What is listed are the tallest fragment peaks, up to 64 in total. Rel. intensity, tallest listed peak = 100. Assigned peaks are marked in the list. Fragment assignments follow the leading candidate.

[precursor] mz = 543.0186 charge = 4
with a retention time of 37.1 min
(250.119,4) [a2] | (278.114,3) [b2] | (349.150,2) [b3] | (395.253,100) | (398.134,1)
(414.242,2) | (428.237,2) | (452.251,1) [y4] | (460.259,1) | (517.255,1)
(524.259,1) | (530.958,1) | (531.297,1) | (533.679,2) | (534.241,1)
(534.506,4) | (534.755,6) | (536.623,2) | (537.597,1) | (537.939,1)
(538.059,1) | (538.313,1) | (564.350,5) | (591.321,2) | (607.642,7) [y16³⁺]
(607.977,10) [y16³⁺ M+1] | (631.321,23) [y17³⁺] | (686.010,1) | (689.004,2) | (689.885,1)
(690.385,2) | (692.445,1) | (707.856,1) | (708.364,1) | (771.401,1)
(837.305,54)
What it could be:
1) NYAPSGRNKC[Carbamidomethyl]FPPDLAAKY (0.60)
2) anything else (0.40)
Neutral mass: 2168.045 Da

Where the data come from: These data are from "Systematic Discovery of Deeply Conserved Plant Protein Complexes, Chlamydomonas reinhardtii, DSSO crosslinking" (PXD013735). Species sampled: Chlamydomonas reinhardtii. Proteins were subjected to digestion with chymotrypsin. Fragmentation was carried out by CID, with Orbitrap Fusion Lumos as the instrument.